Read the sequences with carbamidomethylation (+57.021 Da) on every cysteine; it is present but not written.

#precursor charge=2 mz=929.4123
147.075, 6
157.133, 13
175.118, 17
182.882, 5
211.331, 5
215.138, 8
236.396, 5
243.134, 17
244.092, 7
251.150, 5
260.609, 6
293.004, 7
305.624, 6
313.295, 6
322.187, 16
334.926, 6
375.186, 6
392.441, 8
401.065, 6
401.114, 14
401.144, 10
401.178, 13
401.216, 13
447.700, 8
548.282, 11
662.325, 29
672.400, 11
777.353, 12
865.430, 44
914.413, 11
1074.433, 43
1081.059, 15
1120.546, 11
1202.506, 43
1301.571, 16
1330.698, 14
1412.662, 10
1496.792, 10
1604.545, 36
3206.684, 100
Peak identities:
y(1)	175.12
y(2)	322.19
y(4)	548.28
y(5)	662.33
y(6)	777.35
y(7)	914.41
y(8)	1074.43
y(9)	1202.51
y(10)	1301.57
b(2)	243.13
a(2)	215.14
Matches:
#1 LEDQAVQCHDNPEFR | near certain, 99%
Modified residues: only the fixed ones
Molecular formula: C77H116N24O28S
Precursor mass error: -0.6 ppm
Explained intensity: 36%
Protein match: HEAT repeat protein (G4LVD2)
Organism: Schistosoma mansoni

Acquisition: Sample from Schistosoma mansoni. The protease here was trypsin. The peptides were measured on Q Exactive HF.